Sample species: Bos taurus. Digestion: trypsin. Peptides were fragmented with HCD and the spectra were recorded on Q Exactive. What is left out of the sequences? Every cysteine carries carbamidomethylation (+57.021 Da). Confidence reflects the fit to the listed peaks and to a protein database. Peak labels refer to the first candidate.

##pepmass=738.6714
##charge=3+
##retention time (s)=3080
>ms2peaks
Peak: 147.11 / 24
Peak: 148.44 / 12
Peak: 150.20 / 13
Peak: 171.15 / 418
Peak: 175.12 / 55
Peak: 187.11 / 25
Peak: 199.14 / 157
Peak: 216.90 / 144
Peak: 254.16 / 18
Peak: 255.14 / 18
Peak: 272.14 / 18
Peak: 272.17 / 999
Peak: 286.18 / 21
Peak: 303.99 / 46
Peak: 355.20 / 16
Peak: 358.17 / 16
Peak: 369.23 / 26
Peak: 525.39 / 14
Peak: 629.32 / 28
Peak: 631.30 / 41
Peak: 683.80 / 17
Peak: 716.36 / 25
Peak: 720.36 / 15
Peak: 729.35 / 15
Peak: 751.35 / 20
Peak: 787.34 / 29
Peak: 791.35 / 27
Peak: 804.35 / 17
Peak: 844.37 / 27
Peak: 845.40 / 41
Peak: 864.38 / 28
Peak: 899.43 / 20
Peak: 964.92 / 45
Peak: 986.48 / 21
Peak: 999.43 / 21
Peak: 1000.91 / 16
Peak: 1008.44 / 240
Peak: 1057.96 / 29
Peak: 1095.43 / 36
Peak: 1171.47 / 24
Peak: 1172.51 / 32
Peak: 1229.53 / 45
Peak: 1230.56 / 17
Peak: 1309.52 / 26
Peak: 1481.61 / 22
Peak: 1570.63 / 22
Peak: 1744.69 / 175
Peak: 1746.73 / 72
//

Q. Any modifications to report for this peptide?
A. No modification to report.

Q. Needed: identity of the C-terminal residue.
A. Arginine (R)

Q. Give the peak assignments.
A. {"175.12": "y1", "272.17": "y2", "629.32": "y5", "716.36": "y6", "845.40": "y7", "1172.51": "y10", "1229.53": "y11", "683.80": "y12^2", "1481.61": "y13", "864.38": "y15^2", "964.92": "y17^2", "1008.44": "y18^2", "1057.96": "y19^2", "199.14": "b2", "286.18": "b3", "254.16": "y2-H2O", "255.14": "y2-NH3", "999.43": "y18-H2O^2", "355.20": "b4-H2O", "171.15": "a2", "187.11": "VS internal"}

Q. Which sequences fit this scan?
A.
#1 VVSSNFVDHGPDDESLEDPR, 99%

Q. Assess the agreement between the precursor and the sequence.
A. The expected m/z is 738.6697, making the error +2.3 ppm.